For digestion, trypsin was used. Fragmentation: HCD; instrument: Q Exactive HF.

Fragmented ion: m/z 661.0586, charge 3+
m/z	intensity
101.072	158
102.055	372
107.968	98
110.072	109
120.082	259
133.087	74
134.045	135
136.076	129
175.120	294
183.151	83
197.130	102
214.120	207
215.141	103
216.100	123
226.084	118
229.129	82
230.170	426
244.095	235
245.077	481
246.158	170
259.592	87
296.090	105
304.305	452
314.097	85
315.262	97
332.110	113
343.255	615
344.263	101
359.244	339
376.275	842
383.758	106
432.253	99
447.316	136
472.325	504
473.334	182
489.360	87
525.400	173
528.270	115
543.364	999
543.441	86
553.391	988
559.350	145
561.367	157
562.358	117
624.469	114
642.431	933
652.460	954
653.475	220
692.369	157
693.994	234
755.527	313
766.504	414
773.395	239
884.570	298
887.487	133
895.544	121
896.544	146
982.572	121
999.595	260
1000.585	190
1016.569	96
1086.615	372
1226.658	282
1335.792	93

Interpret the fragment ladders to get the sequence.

The precursor at m/z 661.0586, charge 3+, has a neutral mass of 1980.154 Da.

y ions, from the C-terminus, starting at water plus a proton (19.018):
y1 175.120: +156.102 = R
y2 246.158: +71.038 = A
y3 359.244: +113.086 = L/I
y4 472.325: +113.081 = L/I
y5 543.364: +71.039 = A
y6 642.431: +99.067 = V
y7 755.527: +113.096 = L/I
y8 884.570: +129.043 = E
y9 999.595: +115.025 = D
y10 1086.615: +87.020 = S
From the final y ion to the whole peptide (MH+): 894.55 = a gap of unknown composition

Reading the b ions from the N-terminus, with a proton (1.007) as the start:
b1 343.255: +342.248 = L/I with the terminal +229.16
b3 553.391: +210.136 = a gap that may be L/I + P (this step gives no order)
b4 652.460: +99.069 = V
b5 766.504: +114.044 = N
b6 895.544: +129.040 = E
b7 982.572: +87.028 = S
b9 1226.658: +244.086 = a gap that may be D + E, or M(+15.99) + P (this step gives no order)

Reading, N- to C-terminus: [TMT6plex]-L(210.136 Da)VNESDELVALLAR (unresolved stretches are given as masses). Leu and Ile weigh the same, so both are written L.

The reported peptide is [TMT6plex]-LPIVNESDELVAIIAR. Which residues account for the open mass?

PI weighs 210.137, for the gap of 210.136.
Whole peptide: calculated 1980.146 Da, measured 1980.154.

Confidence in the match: 99%
Fragment assignments:
mz,ion
102.06,immonium E
175.12,y1
214.12,internal VN
216.10,internal NE-CO
226.08,internal NE-H2O
229.13,y2-NH3
230.17,intact tag
244.10,internal NE
245.08,internal DE
246.16,y2
314.10,internal ESD-H2O
315.26,a1
332.11,internal ESD
343.26,b1
359.24,y3
472.33,y4
525.40,a3
543.36,y5
553.39,b3
624.47,a4
642.43,y6
652.46,b4
755.53,y7
766.50,b5
884.57,y8
895.54,b6
982.57,b7
999.60,y9
1086.62,y10
1226.66,b9